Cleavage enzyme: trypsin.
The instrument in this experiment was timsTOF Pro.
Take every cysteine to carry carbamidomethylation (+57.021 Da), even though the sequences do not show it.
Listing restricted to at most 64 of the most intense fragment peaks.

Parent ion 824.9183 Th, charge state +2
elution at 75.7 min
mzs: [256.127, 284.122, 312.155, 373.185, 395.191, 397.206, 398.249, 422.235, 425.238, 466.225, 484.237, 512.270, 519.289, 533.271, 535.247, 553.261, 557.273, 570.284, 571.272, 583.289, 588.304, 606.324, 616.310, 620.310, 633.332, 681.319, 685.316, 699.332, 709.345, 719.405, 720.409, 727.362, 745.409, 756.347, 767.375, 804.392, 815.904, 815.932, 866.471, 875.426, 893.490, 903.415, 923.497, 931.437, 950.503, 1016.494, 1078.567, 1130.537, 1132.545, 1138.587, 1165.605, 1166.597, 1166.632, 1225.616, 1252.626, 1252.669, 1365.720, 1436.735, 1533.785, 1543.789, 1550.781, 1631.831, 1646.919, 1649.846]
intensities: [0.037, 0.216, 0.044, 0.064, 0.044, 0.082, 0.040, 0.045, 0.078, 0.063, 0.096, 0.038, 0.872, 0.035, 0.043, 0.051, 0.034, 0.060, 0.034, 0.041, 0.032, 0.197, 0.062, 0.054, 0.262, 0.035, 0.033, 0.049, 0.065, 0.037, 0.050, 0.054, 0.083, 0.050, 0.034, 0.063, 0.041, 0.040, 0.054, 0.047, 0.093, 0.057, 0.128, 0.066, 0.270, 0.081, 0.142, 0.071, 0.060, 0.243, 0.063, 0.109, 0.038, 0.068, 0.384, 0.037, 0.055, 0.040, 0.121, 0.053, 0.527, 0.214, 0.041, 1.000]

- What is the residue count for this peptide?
  The peptide is 15 residues long.

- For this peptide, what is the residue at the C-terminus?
  Lysine (K)

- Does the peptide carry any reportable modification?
  Nope.

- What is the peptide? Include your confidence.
  DPALSSQGFLNPFQK
ID confidence: near certain, 99%

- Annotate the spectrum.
  519.289 [y4], 1252.626 [y11], 950.503 [y8], 633.332 [y5], 284.122 [b3], 1078.567 [y9], 1533.785 [y14], 484.237 [b5], 893.490 [y7], 397.206 [b4], 1016.494 [b10], 1130.537 [b11], 373.185 [internal PFQ], 466.225 [b5-H2O], 1165.605 [y10], 616.310 [y5-NH3], 903.415 [b9], 1365.720 [y12], 553.261 [b6-H2O], 756.347 [b8], 699.332 [b7], 875.426 [a9], 422.235 [y3], 583.289 [y10 2+], 815.904 [precursor-H2O 2+], 1436.735 [y13], 256.127 [a3], 681.319 [b7-H2O], 571.272 [b6]

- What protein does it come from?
  Zona pellucida sperm-binding protein 3 (LOC113060812, A0A6P6LMR3, Carassius auratus), residues 44 to 58; it is shared, with other genes numbering 2.